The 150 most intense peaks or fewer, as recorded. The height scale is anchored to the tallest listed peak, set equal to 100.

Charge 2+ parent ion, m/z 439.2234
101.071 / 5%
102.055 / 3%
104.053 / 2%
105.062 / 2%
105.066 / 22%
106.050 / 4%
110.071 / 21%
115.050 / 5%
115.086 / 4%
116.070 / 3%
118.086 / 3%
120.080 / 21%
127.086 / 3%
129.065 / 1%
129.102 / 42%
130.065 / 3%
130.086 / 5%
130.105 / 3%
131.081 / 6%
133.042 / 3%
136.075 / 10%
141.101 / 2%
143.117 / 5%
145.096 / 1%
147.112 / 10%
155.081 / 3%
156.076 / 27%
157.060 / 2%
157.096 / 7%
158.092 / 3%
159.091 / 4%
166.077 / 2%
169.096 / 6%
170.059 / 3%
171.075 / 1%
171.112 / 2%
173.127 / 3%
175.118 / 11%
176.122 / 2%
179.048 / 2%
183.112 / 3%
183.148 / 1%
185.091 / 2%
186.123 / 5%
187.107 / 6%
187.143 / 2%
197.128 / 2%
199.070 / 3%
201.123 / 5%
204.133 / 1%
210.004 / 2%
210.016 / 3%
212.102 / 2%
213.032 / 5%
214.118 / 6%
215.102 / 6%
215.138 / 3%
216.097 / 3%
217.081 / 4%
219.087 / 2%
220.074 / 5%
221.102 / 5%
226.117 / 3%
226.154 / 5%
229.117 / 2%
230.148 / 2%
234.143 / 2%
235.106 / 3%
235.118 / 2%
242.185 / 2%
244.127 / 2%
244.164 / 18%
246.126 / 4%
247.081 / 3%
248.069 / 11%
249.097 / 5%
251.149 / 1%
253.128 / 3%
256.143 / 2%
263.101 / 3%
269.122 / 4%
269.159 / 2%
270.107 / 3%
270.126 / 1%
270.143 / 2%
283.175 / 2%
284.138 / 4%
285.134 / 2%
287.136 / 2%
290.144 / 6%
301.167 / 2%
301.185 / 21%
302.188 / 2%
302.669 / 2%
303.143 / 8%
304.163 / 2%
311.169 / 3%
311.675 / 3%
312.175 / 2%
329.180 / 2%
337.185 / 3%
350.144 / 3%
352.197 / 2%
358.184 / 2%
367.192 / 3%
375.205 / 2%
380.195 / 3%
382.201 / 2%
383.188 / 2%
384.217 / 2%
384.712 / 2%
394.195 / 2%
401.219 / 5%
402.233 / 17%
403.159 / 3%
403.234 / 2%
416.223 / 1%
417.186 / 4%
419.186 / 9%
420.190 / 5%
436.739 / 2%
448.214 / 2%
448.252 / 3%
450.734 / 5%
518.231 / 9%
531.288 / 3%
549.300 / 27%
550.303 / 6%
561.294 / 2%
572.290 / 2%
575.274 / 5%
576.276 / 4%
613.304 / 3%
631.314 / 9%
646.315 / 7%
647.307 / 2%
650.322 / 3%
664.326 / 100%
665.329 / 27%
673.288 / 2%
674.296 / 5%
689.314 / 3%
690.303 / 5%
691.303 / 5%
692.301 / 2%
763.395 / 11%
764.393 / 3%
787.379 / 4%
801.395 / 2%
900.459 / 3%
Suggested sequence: GGVDFTGPK [confident, 99%]
PTMs: none | Bonds covered: 7 of 8 | Measured neutral mass: 876.432 Da | Termini: one end was not made by the enzyme
Interpreted peaks: 115.05 = b2 | 120.08 = imm. F | 129.10 = y1-H2O | 130.09 = y1-NH3 | 130.11 = y1-H2O iso1 | 147.11 = y1 | 186.12 = a3 | 214.12 = b3 | 226.15 = y2-H2O | 244.16 = y2 | 283.18 = y3-H2O | 301.19 = y3 | 302.19 = y3 iso1 | 382.20 = y7++ | 402.23 = y4 | 403.23 = y4 iso1 | 531.29 = y5-H2O | 549.30 = y5 | 550.30 = y5 iso1 | 646.32 = y6-H2O | 647.31 = y6-NH3 | 664.33 = y6 | 665.33 = y6 iso1 | 763.40 = y7 | 764.39 = y7 iso1

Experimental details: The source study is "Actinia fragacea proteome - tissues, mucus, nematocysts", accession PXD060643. The origin of the sample is Actinia fragacea. Experimental condition: extract: SDT buffer protein extract, trypsin digest. Protease: trypsin. Acquired on Q Exactive HF with HCD.